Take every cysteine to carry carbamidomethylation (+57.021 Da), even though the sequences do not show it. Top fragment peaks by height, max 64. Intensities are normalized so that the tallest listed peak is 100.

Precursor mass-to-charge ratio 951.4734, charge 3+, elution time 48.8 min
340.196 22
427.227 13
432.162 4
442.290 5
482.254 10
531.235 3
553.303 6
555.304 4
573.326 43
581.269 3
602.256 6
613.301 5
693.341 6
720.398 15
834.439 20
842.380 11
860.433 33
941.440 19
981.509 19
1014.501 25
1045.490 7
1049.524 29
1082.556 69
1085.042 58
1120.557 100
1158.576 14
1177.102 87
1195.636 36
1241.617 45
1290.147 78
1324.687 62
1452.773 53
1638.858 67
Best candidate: WSPELAAACEVWKEITFNFPTIDK
Match confidence: 99%
Mods: only the fixed ones
Formula: C133H194N30O38S
Calculated monoisotopic mass: 2851.3891 Da
Precursor mass error: +3.2 ppm
Bonds covered: 15 of 23
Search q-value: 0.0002
Species: Arabidopsis thaliana
What each peak is: 482.254 (y8-H2O++), 553.303 (int(PELAAA)), 573.326 (y5+), 613.301 (b5+), 720.398 (y6+), 834.439 (y7+), 860.433 (y22+++), 981.509 (y8+), 1049.524 (y17++), 1082.556 (y9+), 1085.042 (y18++), 1120.557 (y19++), 1177.102 (y20++), 1195.636 (y10+), 1241.617 (y21++), 1290.147 (y22++), 1324.687 (y11+), 1452.773 (y12+), 1638.858 (y13+)

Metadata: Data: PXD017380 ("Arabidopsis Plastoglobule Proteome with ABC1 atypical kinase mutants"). This one is from Arabidopsis thaliana. Sample conditions: strain: Col-0; time: 2.5 weeks growth; medium: soil, 16 hour photoperiod. The proteins had been digested by trypsin. MS used: Q Exactive.